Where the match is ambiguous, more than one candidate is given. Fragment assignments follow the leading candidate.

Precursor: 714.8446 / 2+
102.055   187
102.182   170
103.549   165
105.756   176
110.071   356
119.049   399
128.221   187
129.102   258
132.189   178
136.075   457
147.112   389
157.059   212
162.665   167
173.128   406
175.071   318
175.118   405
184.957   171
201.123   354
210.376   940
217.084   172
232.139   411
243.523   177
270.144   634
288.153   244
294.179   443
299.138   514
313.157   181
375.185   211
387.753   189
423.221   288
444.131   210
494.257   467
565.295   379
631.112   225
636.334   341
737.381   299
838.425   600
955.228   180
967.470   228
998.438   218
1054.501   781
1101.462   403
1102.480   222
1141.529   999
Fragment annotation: {"immonium E": 102.055, "y1-H2O": 129.102, "y1": 147.112, "b2-H2O": 157.059, "SL-CO internal": 173.128, "b2": 175.071, "SL internal": 201.123, "b3-H2O": 270.144, "b3": 288.153, "y2": 294.179, "b4": 375.185, "y3": 423.221, "y4": 494.257, "y5": 565.295, "y6": 636.334, "y7": 737.381, "y8": 838.425, "y9": 967.470, "y10": 1054.501, "y11": 1141.529}
Possible sequences: {"SSLSSETTAAAEFK": 0.99}
PTMs: none | Chemical formula: C60H97N15O25 | Theoretical neutral mass: 1427.6780 Da | Precursor error: -2.3 ppm | Explained intensity: 54% | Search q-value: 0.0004 | Protein match: phosphoenolpyruvate carboxykinase (GTP) (LOC116303070, A0A6P8IMW7) | Termini: one end was not made by the enzyme

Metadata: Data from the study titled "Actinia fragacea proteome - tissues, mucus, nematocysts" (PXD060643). The biological material was derived from Actinia fragacea. Sample conditions: extract: SDT buffer protein extract, trypsin digest. Protein cleavage by trypsin. Recorded on Q Exactive HF.